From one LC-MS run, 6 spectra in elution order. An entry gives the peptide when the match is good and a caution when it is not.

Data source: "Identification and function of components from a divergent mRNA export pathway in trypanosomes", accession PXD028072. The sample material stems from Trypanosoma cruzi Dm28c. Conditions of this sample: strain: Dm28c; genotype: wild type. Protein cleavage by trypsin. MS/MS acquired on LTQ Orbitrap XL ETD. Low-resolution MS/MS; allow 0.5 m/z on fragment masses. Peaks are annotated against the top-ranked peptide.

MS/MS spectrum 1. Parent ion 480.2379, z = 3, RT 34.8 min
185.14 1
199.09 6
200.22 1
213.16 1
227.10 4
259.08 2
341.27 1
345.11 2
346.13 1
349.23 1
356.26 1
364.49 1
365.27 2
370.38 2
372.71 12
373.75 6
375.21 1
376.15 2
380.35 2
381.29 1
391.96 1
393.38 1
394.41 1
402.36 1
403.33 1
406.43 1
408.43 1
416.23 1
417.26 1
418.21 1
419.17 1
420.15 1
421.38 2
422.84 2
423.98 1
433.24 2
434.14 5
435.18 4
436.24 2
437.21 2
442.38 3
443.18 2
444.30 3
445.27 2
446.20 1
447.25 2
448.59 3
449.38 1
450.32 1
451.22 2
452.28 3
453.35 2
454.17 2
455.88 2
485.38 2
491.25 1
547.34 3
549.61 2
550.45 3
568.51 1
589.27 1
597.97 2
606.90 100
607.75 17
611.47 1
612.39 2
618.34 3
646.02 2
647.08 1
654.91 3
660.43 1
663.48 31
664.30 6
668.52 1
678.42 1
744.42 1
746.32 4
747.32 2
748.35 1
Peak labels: -
Best candidate: unidentified
Observed mass: 1437.692 Da

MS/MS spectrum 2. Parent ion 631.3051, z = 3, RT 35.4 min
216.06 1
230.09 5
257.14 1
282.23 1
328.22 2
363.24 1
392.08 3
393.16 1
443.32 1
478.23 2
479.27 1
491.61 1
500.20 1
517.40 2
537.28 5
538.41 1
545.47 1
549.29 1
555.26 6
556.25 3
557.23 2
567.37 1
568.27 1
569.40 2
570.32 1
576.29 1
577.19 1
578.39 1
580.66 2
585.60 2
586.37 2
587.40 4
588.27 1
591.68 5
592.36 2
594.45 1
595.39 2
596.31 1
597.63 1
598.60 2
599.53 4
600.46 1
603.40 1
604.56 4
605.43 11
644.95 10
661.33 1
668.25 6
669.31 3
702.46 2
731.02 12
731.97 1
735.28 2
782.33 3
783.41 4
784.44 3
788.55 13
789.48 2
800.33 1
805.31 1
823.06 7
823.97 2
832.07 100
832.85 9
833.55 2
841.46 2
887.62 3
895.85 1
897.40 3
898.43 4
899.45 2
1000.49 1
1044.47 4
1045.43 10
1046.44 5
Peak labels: 644.95 -> y13++; 731.02 -> y15++; 832.07 -> y17++; 230.09 -> b2; 788.55 -> y16++ or b16++
Best candidate: TQSDGDAGASREEALSLGK
Probability: 98%
Observed mass: 1890.893 Da

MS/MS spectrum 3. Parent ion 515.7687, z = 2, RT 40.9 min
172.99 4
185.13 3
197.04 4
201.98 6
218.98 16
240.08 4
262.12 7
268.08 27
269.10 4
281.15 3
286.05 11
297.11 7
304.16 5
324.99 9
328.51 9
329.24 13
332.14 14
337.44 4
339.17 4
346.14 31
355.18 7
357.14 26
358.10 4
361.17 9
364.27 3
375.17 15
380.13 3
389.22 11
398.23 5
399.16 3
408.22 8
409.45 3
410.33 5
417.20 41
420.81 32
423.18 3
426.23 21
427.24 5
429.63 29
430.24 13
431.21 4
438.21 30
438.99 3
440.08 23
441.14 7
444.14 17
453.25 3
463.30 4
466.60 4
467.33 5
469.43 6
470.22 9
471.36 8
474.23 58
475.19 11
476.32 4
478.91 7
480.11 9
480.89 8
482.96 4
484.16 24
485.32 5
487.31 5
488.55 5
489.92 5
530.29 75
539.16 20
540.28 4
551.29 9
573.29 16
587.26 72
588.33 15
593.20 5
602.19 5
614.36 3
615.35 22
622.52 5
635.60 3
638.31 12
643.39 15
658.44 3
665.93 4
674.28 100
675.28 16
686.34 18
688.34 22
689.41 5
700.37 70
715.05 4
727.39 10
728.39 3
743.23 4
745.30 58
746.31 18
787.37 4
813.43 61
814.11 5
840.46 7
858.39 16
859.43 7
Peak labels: 361.17 -> y2; 587.26 -> y4; 674.28 -> y5; 745.30 -> y6; 858.39 -> y7; 172.99 -> b2; 286.05 -> b3; 357.14 -> b4; 444.14 -> b5; 840.46 -> y7-H2O; 268.08 -> b3-H2O; 339.17 -> b4-H2O; 426.23 -> b5-H2O; 358.10 -> b4 isotope; 427.24 -> b5-H2O isotope; 588.33 -> y4 isotope; 675.28 -> y5 isotope; 746.31 -> y6 isotope; 859.43 -> y7 isotope
Best candidate: ATIASPEWR
Probability: 95%
Observed mass: 1029.523 Da

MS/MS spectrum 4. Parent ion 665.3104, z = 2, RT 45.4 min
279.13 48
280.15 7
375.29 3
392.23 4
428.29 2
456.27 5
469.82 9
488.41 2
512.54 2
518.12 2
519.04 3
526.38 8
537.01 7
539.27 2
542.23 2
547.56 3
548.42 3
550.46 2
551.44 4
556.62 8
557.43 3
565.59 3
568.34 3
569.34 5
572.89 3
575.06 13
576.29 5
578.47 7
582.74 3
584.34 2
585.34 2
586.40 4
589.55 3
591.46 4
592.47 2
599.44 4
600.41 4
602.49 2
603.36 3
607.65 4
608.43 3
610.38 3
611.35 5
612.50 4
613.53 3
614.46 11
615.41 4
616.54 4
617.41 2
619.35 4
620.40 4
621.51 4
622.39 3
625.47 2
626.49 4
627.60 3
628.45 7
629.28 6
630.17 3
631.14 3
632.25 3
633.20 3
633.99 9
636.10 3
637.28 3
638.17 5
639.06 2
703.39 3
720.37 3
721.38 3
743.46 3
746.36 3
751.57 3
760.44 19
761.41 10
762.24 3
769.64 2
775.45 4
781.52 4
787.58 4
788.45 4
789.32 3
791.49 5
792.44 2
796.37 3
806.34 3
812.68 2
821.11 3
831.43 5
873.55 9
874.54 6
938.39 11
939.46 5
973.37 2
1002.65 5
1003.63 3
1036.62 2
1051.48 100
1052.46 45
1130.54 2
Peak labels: 279.13 -> y2; 392.23 -> y3; 539.27 -> y4; 610.38 -> y5; 428.29 -> b4; 720.37 -> b6; 791.49 -> b7; 938.39 -> b8; 469.82 -> b8++; 1051.48 -> b9; 575.06 -> b10++; 1130.54 -> b10-H2O; 792.44 -> b7 isotope; 939.46 -> b8 isotope; 1052.46 -> b9 isotope
Best candidate: RAAEYEAM[Oxidation]IPY
Probability: 90%
Observed mass: 1328.606 Da

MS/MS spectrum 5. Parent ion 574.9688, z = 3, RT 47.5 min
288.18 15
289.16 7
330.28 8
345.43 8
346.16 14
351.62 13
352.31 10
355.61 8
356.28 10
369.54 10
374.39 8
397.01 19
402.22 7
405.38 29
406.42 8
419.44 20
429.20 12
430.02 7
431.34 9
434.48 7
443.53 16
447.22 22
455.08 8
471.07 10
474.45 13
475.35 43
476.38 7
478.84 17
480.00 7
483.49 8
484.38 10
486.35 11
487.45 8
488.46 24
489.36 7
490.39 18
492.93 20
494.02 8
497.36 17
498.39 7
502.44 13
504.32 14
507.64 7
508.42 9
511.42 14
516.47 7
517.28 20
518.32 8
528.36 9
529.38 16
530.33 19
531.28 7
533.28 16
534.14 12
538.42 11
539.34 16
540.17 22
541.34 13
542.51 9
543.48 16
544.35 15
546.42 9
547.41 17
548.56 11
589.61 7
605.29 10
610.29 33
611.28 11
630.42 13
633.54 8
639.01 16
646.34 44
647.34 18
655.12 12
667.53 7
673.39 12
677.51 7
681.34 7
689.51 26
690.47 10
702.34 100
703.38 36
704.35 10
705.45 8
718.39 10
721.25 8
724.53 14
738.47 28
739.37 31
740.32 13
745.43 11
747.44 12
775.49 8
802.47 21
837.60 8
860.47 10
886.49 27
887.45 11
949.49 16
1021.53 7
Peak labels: 346.16 -> y3; 447.22 -> y4; 610.29 -> y5; 739.37 -> y6; 886.49 -> y7; 738.47 -> b6; 837.60 -> b7; 419.44 -> b7++; 492.93 -> b8++; 639.01 -> b10++; 689.51 -> b11++; 429.20 -> y4-H2O; 611.28 -> y5 isotope; 740.32 -> y6 isotope; 887.45 -> y7 isotope
Best candidate: HKPYLVVFEYTGNR
Probability: 90%
Observed mass: 1721.885 Da

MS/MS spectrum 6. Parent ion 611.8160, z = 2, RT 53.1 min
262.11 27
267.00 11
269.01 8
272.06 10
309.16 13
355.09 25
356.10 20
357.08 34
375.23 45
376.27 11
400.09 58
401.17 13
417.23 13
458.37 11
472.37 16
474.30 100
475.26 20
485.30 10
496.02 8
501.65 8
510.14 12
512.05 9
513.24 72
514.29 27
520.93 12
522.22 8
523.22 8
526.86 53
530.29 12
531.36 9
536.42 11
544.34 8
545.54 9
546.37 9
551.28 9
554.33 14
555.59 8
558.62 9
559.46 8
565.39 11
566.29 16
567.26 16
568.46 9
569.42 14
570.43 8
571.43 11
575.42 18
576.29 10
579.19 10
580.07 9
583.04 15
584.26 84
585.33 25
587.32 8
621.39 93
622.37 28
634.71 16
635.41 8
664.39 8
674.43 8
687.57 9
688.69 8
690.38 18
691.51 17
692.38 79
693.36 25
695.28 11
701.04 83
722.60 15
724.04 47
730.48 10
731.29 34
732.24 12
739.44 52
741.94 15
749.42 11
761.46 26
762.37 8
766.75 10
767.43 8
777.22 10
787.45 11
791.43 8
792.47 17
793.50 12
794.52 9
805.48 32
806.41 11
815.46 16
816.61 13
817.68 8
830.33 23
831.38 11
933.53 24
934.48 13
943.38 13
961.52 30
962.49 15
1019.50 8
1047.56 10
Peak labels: 375.23 -> y3; 474.30 -> y4; 621.39 -> y5; 692.38 -> y6; 805.48 -> y7; 933.53 -> y8; 749.42 -> b6; 961.52 -> b8; 674.43 -> y6-H2O; 787.45 -> y7-H2O; 272.06 -> b2-H2O; 400.09 -> b3-H2O; 513.24 -> b4-H2O; 584.26 -> b5-H2O; 731.29 -> b6-H2O; 830.33 -> b7-H2O; 262.11 -> y2 or a2; 376.27 -> y3 isotope; 475.26 -> y4 isotope; 514.29 -> b4-H2O isotope; 585.33 -> b5-H2O isotope; 622.37 -> y5 isotope; 693.36 -> y6 isotope; 732.24 -> b6-H2O isotope; 806.41 -> y7 isotope; 934.48 -> y8 isotope; 962.49 -> b8 isotope
Best candidate: EC[Carbamidomethyl]QLAFVISR
Probability: 99%
Observed mass: 1221.617 Da